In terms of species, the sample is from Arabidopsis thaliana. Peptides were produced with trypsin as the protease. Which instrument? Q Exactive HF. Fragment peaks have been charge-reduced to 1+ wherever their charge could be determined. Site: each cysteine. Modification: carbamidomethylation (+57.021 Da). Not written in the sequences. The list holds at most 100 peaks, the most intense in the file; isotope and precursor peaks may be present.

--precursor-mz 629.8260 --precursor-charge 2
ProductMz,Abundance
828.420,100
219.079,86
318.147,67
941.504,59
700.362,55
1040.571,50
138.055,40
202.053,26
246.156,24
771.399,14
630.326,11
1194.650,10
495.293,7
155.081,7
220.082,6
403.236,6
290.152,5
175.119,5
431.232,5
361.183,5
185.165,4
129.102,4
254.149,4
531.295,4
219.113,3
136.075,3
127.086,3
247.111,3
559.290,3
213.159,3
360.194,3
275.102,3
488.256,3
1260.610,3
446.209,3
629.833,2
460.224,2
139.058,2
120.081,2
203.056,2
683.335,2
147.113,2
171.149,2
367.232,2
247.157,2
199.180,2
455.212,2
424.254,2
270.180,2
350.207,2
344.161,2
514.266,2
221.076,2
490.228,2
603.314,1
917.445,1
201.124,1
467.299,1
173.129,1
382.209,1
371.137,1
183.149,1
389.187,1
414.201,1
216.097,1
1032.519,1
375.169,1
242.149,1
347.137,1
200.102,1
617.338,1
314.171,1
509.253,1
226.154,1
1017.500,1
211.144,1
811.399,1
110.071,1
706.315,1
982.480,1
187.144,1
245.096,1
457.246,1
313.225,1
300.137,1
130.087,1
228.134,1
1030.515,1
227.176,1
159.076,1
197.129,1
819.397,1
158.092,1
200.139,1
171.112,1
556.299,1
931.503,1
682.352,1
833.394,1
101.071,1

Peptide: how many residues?
12 residues long.

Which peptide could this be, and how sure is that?
AM(+15.99)VLGAPLEDAR, probability 99%

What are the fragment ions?
155.081 b2-CH4SO, 158.092 y1-NH3, 171.112 internal-LG, 175.119 y1, 183.149 internal-PL-CO, 185.165 internal-VL-CO, 211.144 internal-PL, 213.159 internal-VL, 219.079 b2, 220.082 b2 iso1, 242.149 internal-LGA, 246.156 y2, 247.111 internal-M(+15.99)V, 247.157 y2 iso1, 254.149 b3-CH4SO, 270.180 internal-VLG, 290.152 a3, 300.137 b3-H2O, 318.147 b3, 360.194 internal-M(+15.99)VL, 361.183 y3, 367.232 b4-CH4SO, 403.236 a4, 424.254 b5-CH4SO, 431.232 b4, 455.212 internal-PLED, 488.256 b5, 490.228 y4, 495.293 b6-CH4SO, 531.295 a6, 559.290 b6, 603.314 y5, 682.352 y6-H2O, 683.335 y6-NH3, 700.362 y6, 771.399 y7, 811.399 y8-NH3, 828.420 y8, 941.504 y9, 1040.571 y10

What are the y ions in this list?
y1, y2, y3, y4, y5, y6, y7, y8, y9 and y10.

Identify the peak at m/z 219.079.
The ion b2 gives the peak at m/z 219.079; it corresponds to the first 2 residues (AM), charge 1+.

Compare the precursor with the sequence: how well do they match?
The theoretical value, m/z 629.8266, yields a relative error of -1.0 ppm.